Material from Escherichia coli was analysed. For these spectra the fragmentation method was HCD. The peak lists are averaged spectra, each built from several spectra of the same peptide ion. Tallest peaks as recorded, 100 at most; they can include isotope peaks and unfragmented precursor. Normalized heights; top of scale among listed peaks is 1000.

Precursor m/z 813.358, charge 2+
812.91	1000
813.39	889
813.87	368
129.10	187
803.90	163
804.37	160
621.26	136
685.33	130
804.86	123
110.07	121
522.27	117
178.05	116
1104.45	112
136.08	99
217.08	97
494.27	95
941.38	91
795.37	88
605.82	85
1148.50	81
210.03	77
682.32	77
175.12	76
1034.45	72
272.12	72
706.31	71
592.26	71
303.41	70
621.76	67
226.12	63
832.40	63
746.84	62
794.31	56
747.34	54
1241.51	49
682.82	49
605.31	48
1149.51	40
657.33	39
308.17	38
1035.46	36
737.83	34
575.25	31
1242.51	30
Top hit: VDGLHYFSDNKSED, probability 99%
Chemical formula: C70H100N18O27
Intensity explained: 37%
Bond coverage: 10 of 13
Explained peaks:
y10²⁺	621.26
b6	685.33
imm. H	110.07
b5	522.27
y9	1104.45
imm. Y	136.08
internal-SE	217.08
a5	494.27
y8	941.38
b10	1148.50
b12²⁺	682.32
b9	1034.45
b3	272.12
y12²⁺	706.31
y5	592.26
y10²⁺ isotope	621.76
b7	832.40
b13²⁺	746.84
y7	794.31
b13²⁺ isotope	747.34
y10	1241.51
b12²⁺ isotope	682.82
b10 isotope	1149.51
a6	657.33
internal-GLH	308.17
b9 isotope	1035.46
b13-H2O²⁺	737.83
y10 isotope	1242.51